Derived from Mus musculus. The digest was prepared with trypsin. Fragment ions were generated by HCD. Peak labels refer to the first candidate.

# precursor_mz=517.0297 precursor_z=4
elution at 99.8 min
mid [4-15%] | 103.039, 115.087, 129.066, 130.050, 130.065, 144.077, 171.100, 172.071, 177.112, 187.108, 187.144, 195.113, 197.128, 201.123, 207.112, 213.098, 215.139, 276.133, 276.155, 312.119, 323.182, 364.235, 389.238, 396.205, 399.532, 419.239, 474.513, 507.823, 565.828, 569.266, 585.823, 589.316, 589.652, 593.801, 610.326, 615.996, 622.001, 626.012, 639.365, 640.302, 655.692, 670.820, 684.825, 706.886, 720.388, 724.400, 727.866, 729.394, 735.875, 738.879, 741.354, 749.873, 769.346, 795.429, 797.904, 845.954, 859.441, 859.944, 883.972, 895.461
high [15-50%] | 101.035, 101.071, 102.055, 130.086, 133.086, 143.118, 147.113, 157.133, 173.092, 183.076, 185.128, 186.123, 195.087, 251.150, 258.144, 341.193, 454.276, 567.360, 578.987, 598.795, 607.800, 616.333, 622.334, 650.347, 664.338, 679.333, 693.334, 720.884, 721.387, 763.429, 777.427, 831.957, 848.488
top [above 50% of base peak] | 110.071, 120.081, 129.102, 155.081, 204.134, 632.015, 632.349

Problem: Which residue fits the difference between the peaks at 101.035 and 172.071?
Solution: A gap of 71.036 fits alanine (A), residue mass 71.037.

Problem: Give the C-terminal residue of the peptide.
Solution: K = lysine.

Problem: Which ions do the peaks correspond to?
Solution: 147.113 is y1 +K, 204.134 is y2 +G, 341.193 is y3 +H, 171.100 is y3++, 454.276 is y4 +L, 567.360 is y5 +L, 585.823 is y10++, 632.015 is y16+++, 655.692 is y17+++ +A, 101.035 is b1 +[Carbamyl]-G, 172.071 is b2 +A, 895.461 is b8, 693.334 is b12++, 749.873 is b13++ +I, 129.102 is y1-H2O, 130.086 is y1-NH3, 186.123 is y2-H2O, 187.108 is y2-NH3, 323.182 is y3-H2O, 684.825 is b12-NH3++, 741.354 is b13-NH3++, 797.904 is b14-NH3++, 144.077 is a2, 364.235 is LLH internal, 724.400 is PERILD internal, 102.055 is imm E, 110.071 is imm H, 632.349 is y16+++ M+1

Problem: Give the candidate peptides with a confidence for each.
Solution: [Carbamyl]-GAPERILDRC[Carbamidomethyl]SSILLHGK (fairly confident, 85%); else another sequence or form (doubtful, 15%)

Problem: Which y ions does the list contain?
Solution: y1, y2, y3, y4, y5, y10, y16 and y17.

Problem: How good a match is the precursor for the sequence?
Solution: The error is -0.1 ppm, given a calculated m/z of 517.0297.

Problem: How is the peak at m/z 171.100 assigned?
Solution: Assignment for m/z 171.100: y3++, i.e. the last 3 residues (HGK), charge 2+.